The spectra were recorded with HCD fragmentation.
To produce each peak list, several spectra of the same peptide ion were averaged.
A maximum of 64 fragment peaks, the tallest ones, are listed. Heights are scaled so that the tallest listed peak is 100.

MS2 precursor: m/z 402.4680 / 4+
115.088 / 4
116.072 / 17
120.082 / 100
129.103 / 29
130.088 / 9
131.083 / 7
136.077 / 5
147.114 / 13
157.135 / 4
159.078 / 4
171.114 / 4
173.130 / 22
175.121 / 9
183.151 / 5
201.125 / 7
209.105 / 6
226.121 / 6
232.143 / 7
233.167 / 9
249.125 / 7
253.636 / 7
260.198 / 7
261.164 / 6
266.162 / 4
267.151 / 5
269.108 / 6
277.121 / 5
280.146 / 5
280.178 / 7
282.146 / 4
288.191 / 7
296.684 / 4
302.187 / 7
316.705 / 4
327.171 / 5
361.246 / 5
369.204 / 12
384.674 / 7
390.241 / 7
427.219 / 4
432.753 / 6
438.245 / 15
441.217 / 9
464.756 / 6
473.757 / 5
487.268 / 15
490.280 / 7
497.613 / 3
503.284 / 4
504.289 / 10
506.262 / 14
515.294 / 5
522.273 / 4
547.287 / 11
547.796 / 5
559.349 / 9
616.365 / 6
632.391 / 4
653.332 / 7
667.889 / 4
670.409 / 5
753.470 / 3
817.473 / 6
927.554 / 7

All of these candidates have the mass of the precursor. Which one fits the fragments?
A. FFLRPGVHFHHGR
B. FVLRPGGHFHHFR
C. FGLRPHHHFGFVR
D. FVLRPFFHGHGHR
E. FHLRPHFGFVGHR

(A)

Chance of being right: 99%
Annotation: 175.121 is y1, 232.143 is y2, 369.204 is y3, 506.262 is y4, 253.636 is y4^2+, 653.332 is y5, 327.171 is y5^2+, 522.273 is y9^2+, 438.245 is y11^3+, 487.268 is y12^3+, 817.473 is b7, 267.151 is a2, 120.082 is imm F